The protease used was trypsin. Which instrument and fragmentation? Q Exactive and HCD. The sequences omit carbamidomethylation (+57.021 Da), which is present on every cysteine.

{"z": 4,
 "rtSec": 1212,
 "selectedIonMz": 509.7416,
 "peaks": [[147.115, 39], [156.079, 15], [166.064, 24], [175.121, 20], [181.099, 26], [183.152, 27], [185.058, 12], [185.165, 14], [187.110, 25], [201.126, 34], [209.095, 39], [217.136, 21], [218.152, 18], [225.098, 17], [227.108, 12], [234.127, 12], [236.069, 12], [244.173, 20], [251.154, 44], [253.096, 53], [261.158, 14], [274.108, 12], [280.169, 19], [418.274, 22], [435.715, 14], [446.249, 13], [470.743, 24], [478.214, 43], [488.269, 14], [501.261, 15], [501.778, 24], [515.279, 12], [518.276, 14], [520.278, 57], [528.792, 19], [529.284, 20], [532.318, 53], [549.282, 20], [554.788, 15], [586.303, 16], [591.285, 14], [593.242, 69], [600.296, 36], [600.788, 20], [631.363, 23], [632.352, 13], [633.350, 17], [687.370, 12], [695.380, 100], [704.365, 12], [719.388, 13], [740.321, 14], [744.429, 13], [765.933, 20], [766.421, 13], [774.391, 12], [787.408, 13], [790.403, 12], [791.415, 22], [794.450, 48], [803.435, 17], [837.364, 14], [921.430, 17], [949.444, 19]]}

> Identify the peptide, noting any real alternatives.
IHTGDRPYVCPFDGCNK 99%

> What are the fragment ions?
147.115	y1
261.158	y2
478.214	y4
593.242	y5
740.321	y6
837.364	y7
251.154	b2
470.743	b8^2
520.278	b9^2
600.296	b10^2
591.285	b10-18^2
274.108	int TGD

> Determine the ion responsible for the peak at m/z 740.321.
The ion at m/z 740.321 is y6, corresponding to the last 6 residues (FDGCNK), charge 1+.